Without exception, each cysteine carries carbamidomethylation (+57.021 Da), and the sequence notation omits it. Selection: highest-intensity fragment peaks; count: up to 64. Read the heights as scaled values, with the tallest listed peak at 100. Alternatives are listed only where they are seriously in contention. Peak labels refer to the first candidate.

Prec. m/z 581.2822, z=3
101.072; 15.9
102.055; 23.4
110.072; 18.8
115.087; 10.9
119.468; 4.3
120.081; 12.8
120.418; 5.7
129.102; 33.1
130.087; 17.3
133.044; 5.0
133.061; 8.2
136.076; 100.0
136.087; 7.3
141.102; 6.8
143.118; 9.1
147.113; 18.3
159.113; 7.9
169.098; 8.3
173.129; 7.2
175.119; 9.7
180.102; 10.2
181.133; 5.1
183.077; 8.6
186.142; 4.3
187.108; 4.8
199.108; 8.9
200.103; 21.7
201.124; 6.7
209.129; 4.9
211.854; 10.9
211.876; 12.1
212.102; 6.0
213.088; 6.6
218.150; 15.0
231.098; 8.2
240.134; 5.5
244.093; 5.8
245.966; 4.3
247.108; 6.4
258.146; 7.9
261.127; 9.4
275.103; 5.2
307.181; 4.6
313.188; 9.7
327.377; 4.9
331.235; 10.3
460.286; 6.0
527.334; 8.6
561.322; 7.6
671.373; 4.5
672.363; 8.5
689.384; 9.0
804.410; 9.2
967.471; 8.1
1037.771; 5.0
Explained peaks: 147.113: y1 +K; 218.150: y2 +A; 331.235: y3 +L; 561.322: y5 +TE; 689.384: y6 +Q; 804.410: y7 +D; 967.471: y8 +Y; 200.103: b2 +AQ; 313.188: b3 +L; 129.102: y1-H2O; 130.087: y1-NH3; 201.124: y2-NH3; 671.373: y6-H2O; 672.363: y6-NH3; 183.077: b2-NH3; 159.113: internal-SV-CO; 169.098: internal-SV-H2O; 187.108: internal-SV; 213.088: internal-TE-H2O; 231.098: internal-TE; 244.093: internal-DQ; 261.127: internal-LM(ox); 101.072: Q immonium; 102.055: E immonium; 136.076: Y immonium
Call: AQLM(ox)SVEYDQTELAK
P(correct): 99%
Modified residues: oxidation on M4
Bonds covered: 9 of 14
Organism: Cupriavidus necator
Order not shown by the fragments: A1-Q2, M4-E7, T11-E12

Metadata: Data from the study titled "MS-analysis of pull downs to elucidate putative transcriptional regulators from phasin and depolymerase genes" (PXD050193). The sample was taken from Cupriavidus necator H16. Recorded for this sample: strain: Re2058/pCB113 (derived from H16); material: promoter pull-down eluate from crude protein extract; medium: mineral salts medium with canola oil and urea; treatment: promoter DNA pull-down. The proteins underwent trypsin digestion. Measured on Q Exactive HF. Fragment m/z values are singly charged equivalents where a charge could be assigned, and as recorded otherwise.